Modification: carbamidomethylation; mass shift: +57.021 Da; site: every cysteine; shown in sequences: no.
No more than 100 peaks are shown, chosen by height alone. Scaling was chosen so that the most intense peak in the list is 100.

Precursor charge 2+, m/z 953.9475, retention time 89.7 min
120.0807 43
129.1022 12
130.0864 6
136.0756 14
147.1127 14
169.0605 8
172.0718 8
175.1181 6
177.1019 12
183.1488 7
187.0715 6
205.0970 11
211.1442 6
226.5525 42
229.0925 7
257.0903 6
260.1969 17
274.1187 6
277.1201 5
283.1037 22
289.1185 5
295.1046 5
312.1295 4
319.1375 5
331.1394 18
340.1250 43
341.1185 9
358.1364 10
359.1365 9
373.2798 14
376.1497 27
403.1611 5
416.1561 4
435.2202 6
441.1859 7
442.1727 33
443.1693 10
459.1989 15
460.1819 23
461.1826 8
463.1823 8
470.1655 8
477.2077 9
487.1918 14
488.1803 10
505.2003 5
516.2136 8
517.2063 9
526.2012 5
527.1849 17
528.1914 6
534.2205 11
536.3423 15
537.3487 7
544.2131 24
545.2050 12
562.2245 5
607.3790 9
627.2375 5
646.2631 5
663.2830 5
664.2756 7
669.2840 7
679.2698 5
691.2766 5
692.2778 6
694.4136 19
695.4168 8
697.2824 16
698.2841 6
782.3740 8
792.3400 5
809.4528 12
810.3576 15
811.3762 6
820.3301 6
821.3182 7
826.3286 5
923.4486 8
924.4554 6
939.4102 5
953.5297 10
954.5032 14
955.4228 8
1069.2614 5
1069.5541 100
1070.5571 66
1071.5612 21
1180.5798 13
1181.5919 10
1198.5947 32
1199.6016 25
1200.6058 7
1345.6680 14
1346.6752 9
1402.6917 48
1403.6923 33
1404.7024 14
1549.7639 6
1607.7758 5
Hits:
- EGNGFGFEPYDSAYLLK (prob. 99%)
Modified residues: none | Elemental formula: C89H123N19O28 | Monoisotopic mass: 1905.8785 Da | Mass error: +1.0 ppm | Cleavages seen: 12 of 16 | Organism: Fervidobacterium pennivorans | Order not shown by the fragments: E1-G2, N3-G4, P9-D11
Labelled peaks: 147.1127: y1 +K, 260.1969: y2 +L, 373.2798: y3 +L, 536.3423: y4 +Y, 607.3790: y5 +A, 694.4136: y6 +S, 1069.5541: y9 +PYD, 1198.5947: y10 +E, 1345.6680: y11 +F, 1402.6917: y12 +G, 1549.7639: y13 +F, 187.0715: b2 +EG, 358.1364: b4 +NG, 505.2003: b5 +F, 562.2245: b6 +G, 129.1022: y1-H2O, 130.0864: y1-NH3, 1180.5798: y10-H2O, 169.0605: b2-H2O, 283.1037: b3-H2O, 340.1250: b4-H2O, 487.1918: b5-H2O, 488.1803: b5-NH3, 544.2131: b6-H2O, 545.2050: b6-NH3, 691.2766: b7-H2O, 820.3301: b8-H2O, 821.3182: b8-NH3, 477.2077: a5, 172.0718: GN internal, 177.1019: GF-CO internal, 205.0970: GF internal, 229.0925: GNG internal, 277.1201: FE internal, 319.1375: NGF internal, 376.1497: PYD internal, 435.2202: SAYL internal, 463.1823: PYDS internal, 534.2205: PYDSA internal, 697.2824: PYDSAY internal, 120.0807: F immonium, 136.0756: Y immonium, 537.3487: y4 M+1, 695.4168: y6 M+1, 698.2841: PYDSAY internal M+1, 1070.5571: y9 M+1, 1071.5612: y9 M+2, 1181.5919: y10-H2O M+1, 1199.6016: y10 M+1, 1200.6058: y10 M+2, 1346.6752: y11 M+1, 1403.6923: y12 M+1, 1404.7024: y12 M+2

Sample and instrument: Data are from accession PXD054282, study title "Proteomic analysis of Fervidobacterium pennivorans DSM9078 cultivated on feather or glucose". Material from Fervidobacterium pennivorans DSM 9078 was analysed. Conditions of this sample: strain: DSM 9078; genome: CP003260. The protein sample was treated with trypsin for digestion. Which instrument? Orbitrap Exploris 480.